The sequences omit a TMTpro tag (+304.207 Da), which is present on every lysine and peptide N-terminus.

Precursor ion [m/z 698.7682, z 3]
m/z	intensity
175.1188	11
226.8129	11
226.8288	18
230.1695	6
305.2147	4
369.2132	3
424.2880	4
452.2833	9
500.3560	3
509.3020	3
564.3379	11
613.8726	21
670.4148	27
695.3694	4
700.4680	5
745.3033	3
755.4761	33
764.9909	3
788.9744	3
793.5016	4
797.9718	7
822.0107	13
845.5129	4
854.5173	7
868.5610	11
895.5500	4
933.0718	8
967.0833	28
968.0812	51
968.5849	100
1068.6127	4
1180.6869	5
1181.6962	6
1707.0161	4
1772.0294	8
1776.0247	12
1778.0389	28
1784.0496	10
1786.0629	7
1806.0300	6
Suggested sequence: FGGEKVLPGTIIVR
ID confidence: confident
Elemental formula: C85[13C]14H166N20[15N]4O24
Error: -1.4 ppm
Intensity explained: 37%
Bond coverage: 10 of 13
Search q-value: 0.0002
Species: Bdellovibrio bacteriovorus
Neutral mass: 2093.283 Da
Fragment annotation: y7 = 755.4761, b7^2+ = 670.4148, b6^2+ = 613.8726, y13^2+ = 822.0107, b5^2+ = 564.3379, y1 = 175.1188, y8 = 868.5610, b1 = 452.2833, b10^2+ = 797.9718, b11^2+ = 854.5173, y10^2+ = 700.4680, whole tag = 305.2147, a1 = 424.2880, b4 = 695.3694, y12^2+ = 793.5016, b11-H2O^2+ = 845.5129, y11^2+ = 764.9909, b10-H2O^2+ = 788.9744, internal LPGT = 369.2132, b2 = 509.3020, y4 = 500.3560

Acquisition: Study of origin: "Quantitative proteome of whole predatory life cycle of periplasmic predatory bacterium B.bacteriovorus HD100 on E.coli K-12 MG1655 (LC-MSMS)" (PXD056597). The specimen is from Bdellovibrio bacteriovorus HD100. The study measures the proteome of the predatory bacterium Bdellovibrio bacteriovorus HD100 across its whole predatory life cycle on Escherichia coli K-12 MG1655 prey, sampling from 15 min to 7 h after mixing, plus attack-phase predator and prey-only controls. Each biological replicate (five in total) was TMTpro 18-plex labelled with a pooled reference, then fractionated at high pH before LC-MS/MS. Proteins were cut into peptides with trypsin. Recorded on Orbitrap Fusion Lumos.